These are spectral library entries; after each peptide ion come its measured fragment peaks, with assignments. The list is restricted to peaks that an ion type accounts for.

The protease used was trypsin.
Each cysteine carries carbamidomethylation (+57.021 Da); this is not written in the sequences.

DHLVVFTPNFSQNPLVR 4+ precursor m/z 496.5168
pic 175.119 / 26 y1
pic 212.102 / 31 int PN
pic 253.092 / 37 b2
pic 366.176 / 52 b3
pic 465.244 / 29 b4
pic 467.299 / 28 y4-NH3
pic 484.322 / 100 y4
pic 564.315 / 33 b5
pic 711.381 / 39 b6
pic 813.463 / 29 y7
P(correct): 99%